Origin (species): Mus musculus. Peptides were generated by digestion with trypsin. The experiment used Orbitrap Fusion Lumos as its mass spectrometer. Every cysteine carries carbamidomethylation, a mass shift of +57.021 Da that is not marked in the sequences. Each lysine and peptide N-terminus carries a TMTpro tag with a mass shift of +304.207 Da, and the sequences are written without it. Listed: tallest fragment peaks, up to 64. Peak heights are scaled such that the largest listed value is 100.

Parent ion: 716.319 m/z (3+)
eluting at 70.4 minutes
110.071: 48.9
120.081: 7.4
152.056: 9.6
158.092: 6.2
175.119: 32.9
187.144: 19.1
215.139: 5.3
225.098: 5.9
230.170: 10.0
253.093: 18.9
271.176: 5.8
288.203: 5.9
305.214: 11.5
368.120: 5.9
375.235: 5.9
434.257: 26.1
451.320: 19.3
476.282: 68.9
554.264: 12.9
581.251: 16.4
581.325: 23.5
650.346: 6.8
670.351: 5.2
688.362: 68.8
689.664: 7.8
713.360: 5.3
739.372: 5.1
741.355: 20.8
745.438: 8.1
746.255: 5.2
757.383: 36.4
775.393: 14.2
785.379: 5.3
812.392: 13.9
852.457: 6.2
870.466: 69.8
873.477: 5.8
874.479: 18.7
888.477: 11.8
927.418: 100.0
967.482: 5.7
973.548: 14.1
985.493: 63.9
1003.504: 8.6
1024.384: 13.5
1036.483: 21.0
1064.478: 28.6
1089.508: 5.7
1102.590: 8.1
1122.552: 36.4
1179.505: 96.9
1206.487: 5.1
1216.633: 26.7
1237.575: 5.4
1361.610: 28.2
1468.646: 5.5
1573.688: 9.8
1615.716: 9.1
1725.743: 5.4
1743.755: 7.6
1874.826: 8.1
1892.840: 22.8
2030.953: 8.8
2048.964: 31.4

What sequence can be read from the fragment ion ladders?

Taking the precursor at m/z 716.319 with its charge of 3+, we get a neutral mass of 2145.935 Da.

The y ladder begins at 19.018 (water plus a proton) and is read from the C-terminus:
y1 175.119: +156.101 = R
y2 288.203: +113.084 = L/I
y3 375.235: +87.032 = S
y4 476.282: +101.047 = T
y6 688.362: +212.080 = a gap (could be D + P, in either order)
From: last y ion; to: whole peptide (MH+); difference: 1458.58 = unidentified residues

b ions read from the N-terminal end; the starting point is a proton (1.007):
b1 434.257: +433.250 = E with the terminal +304.21
b2 581.325: +147.068 = F
b3 741.355: +160.030 = C(+57.02)
b4 812.392: +71.037 = A
b5 927.418: +115.026 = D
b6 1064.478: +137.060 = H
b7 1179.505: +115.027 = D

Between the cleavages of b 1179.505 and y 688.362, by the precursor mass: 280.08 = unidentified residues

These steps get as far as EFCADHD{280.08}{212.080}TSLR, leaving the gaps open. I and L are not distinguished.

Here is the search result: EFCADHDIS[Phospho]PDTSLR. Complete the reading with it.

280.08: IS[Phospho], 280.082 by calculation
212.080: PD, 212.080 by calculation
The peptide's calculated mass is 2145.936 Da.

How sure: almost certain
Fragment ions: y1 at 175.119; y2 at 288.203; y3 at 375.235; y4 at 476.282; y6 at 688.362; b1 at 434.257; b2 at 581.325; b3 at 741.355; b4 at 812.392; b5 at 927.418; b6 at 1064.478; b7 at 1179.505; y1-17 at 158.092; y2-17 at 271.176; y6-18 at 670.351; y7-98 at 757.383; y8-98 at 870.466; y9-98 at 985.493; y10-98 at 1122.552; y11-98 at 1237.575; y13-98 at 1468.646; y14-98 at 1615.716; b7-18^2 at 581.251; b9-98 at 1361.610; b11-98 at 1573.688; a3 at 713.360; a6 at 1036.483; DH-28 internal at 225.098; DH internal at 253.093; DHD internal at 368.120; immonium H at 110.071; immonium F at 120.081; tag ion at 305.214